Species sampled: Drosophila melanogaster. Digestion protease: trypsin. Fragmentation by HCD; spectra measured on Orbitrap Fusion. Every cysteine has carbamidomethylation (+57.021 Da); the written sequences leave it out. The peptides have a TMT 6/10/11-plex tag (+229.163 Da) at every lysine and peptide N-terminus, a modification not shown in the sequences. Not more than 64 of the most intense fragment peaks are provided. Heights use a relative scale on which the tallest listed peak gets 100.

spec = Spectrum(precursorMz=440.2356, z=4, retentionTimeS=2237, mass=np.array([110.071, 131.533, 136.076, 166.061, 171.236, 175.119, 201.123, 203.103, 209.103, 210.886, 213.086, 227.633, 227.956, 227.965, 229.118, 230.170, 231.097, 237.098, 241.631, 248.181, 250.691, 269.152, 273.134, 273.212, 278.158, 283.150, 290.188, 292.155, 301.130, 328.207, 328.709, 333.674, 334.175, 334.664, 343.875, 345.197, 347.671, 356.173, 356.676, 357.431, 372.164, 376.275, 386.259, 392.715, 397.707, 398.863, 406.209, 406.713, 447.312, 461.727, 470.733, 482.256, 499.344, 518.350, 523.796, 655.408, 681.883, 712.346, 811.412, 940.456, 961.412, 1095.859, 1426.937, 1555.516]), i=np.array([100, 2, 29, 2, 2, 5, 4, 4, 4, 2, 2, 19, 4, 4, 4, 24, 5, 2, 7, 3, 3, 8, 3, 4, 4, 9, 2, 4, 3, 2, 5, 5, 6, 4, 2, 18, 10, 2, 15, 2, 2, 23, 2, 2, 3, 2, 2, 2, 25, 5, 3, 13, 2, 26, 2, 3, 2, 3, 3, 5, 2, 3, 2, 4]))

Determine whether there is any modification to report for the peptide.
Modifications to report: none.

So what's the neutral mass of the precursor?
The calculation (m/z − 1.00728) × 4 returns 1756.913 Da.

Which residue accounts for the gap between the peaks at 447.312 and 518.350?
The separation is 71.038, consistent with alanine (A) at residue mass 71.037.

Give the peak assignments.
376.28 → y1 +K
447.31 → y2 +A
518.35 → y3 +A
655.41 → y4 +H
328.21 → y4^2
523.80 → y7^2 +VEY
345.20 → b1 +D
482.26 → b2 +H
241.63 → b2^2
292.16 → b3^2 +T
712.35 → b4 +E
356.68 → b4^2
811.41 → b5 +V
406.21 → b5^2
940.46 → b6 +E
470.73 → b6^2
283.15 → b3-H2O^2
347.67 → b4-H2O^2
461.73 → b6-H2O^2
201.12 → internal EV-CO
203.10 → internal TE-CO
209.10 → internal HA
213.09 → internal TE-H2O
229.12 → internal EV
231.10 → internal TE
273.13 → internal YH-CO
301.13 → internal YH
372.16 → internal YHA
110.07 → imm(H)
136.08 → imm(Y)
230.17 → intact tag

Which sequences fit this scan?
{"DHTEVEYHAAK": 0.99}

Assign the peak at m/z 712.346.
At m/z 712.346 the ion is b4, which denotes the first 4 residues (DHTE), charge 1+.

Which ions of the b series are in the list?
b1, b2, b3, b4, b5 and b6.

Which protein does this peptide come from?
GM09977p (anon-WO0172774.138, Q9VSC5), residues 100 to 110 (shared; other genes: 1).

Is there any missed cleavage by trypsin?
No missed sites.